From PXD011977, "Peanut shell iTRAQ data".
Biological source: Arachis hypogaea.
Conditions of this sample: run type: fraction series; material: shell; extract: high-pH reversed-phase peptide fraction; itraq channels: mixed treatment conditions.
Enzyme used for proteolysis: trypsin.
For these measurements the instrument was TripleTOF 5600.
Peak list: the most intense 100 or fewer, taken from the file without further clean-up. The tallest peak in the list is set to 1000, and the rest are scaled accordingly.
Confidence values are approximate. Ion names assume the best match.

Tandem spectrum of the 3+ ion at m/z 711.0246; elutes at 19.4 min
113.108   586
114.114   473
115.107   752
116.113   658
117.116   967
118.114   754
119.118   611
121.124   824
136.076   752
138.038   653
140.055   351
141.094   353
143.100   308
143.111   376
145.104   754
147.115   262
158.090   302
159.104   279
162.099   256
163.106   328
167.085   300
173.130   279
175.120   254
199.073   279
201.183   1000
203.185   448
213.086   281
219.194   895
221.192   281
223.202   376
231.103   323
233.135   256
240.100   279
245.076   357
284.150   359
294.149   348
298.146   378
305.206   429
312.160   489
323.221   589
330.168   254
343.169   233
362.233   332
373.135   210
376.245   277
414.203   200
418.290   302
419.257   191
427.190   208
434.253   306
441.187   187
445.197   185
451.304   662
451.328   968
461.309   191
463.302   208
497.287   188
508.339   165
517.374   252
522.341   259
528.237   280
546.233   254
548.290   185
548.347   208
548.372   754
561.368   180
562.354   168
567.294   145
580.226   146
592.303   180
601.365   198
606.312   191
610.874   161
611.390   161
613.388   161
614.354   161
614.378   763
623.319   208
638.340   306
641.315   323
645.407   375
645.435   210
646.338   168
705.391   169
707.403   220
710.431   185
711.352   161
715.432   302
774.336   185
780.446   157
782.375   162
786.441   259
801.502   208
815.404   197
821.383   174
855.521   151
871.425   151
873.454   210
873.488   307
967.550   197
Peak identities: 614.378 is y2; 715.432 is y3; 873.488 is y5; 330.168 is b3; 546.233 is b5; 774.336 is b7; 213.086 is b2-H2O; 312.160 is b3-H2O; 441.187 is b4-H2O; 528.237 is b5-H2O; 641.315 is b6-H2O; 136.076 is Imm-Y; 113.108 is reporter; 114.114 is reporter; 115.107 is reporter; 116.113 is reporter; 117.116 is reporter; 118.114 is reporter; 119.118 is reporter
Peptide: ETVESIDEQNLSATYK[+304.2054] [45%]